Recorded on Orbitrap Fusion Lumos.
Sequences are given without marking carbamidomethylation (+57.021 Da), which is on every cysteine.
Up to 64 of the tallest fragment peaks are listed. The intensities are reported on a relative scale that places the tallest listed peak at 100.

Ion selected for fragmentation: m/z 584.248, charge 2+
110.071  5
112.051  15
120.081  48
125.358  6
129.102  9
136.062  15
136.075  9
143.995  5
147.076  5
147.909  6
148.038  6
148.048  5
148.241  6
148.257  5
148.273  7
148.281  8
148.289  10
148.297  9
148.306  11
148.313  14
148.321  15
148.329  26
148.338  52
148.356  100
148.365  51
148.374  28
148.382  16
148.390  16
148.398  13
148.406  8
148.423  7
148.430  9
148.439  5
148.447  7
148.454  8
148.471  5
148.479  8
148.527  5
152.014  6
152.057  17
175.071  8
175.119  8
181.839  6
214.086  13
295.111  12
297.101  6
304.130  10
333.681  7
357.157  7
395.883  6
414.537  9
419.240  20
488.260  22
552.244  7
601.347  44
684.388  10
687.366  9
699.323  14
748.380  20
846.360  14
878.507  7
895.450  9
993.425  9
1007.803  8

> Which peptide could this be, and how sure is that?
SSFM(ox)LS(ph)PFR (prob. 99%)

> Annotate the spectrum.
| m/z | ion |
|---|---|
| 120.081 | imm F |
| 147.076 | a2+ |
| 175.071 | b2+ |
| 175.119 | y1+ |
| 304.130 | b3-H2O+ |
| 419.240 | y3+ |
| 488.260 | y4-H3PO4+ |
| 552.244 | parent-CH4SO++ |
| 601.347 | y5-H3PO4+ |
| 699.323 | y5+ |
| 748.380 | y6-H3PO4+ |
| 846.360 | y6+ |
| 895.450 | y7-H3PO4+ |
| 993.425 | y7+ |